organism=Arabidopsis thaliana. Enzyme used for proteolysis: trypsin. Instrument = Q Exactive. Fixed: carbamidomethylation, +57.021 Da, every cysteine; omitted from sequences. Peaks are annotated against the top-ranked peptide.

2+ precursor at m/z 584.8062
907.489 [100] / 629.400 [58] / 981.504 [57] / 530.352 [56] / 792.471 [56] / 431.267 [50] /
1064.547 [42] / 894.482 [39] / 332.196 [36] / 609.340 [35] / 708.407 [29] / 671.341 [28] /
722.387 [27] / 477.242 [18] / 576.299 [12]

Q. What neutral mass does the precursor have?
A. By the relation M = (m/z − 1.00728) × 2, M is 1167.598 Da.

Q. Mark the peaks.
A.
332.196  y3
431.267  y4
629.400  y6
792.471  y7
907.489  y8
576.299  p-NH3++
477.242  internal DYVV

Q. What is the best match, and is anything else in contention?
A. {"NFDYVVVNAK": "99%"}

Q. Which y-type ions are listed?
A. y3, y4, y6, y7 and y8.

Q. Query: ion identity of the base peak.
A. Peak m/z 907.489 -> y8: the last 8 residues (DYVVVNAK), charge 1+.

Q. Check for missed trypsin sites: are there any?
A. Missed sites: 0.

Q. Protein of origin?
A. Guanylate kinase 3, chloroplastic (GK3, Q94JM2), residues 245 to 254; the same sequence is also encoded elsewhere (other genes: 3).